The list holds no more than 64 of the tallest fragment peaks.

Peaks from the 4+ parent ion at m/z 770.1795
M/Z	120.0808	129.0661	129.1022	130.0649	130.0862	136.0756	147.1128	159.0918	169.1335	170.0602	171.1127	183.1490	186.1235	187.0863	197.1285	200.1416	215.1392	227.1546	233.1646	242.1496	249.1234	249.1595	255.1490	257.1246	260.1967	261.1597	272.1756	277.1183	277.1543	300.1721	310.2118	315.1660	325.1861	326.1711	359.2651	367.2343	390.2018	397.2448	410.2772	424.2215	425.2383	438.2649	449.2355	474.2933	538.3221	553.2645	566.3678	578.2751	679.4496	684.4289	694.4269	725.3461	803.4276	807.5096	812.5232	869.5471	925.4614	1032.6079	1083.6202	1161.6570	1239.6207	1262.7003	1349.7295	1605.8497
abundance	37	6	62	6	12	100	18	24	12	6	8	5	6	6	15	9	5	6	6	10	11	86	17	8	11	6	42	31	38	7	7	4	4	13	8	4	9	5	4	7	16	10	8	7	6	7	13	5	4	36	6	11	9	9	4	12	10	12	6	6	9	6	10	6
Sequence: YLFEIGAKPVLGAIGAQSTEYGKPIDVIK - almost certain
Modifications: none
Molecular formula: C144H229N33O41
Calculated mass: 3076.6849 Da
Mass error: +1.3 ppm
Bonds covered: 15 of 28
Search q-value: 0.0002
Measured neutral mass: 3076.689 Da
Ions assigned: 120.08 immonium F | 129.07 internal-GA | 129.10 y1-H2O | 130.09 y1-NH3 | 136.08 immonium Y | 147.11 y1 | 169.13 internal-PV-CO | 171.11 internal-IG | 186.12 internal-GK | 197.13 internal-PV | 233.16 internal-LF-CO | 242.15 internal-IGA | 249.12 internal-FE-CO | 249.16 a2 | 257.12 internal-GAQ | 260.20 y2 | 261.16 internal-LF | 277.12 internal-FE | 277.15 b2 | 310.21 internal-PVL | 326.17 internal-PID | 359.27 y3 | 367.23 internal-PVLG | 390.20 internal-LFE | 424.22 b3 | 425.24 internal-PIDV | 474.29 y4 | 538.32 internal-PIDVI | 553.26 b4 | 684.43 y6 | 803.43 y15++ | 812.52 y7 | 869.55 y8 | 1032.61 y9 | 1161.66 y10 | 1262.70 y11 | 1349.73 y12 | 1605.85 y15

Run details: Taxon: Treponema denticola ATCC 35405. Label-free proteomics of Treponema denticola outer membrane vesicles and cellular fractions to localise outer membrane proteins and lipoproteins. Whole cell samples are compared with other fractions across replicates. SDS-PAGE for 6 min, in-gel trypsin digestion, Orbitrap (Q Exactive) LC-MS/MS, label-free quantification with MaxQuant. Sample conditions: strain: ATCC 35405. Proteolytic enzyme: trypsin. MS instrument: Q Exactive.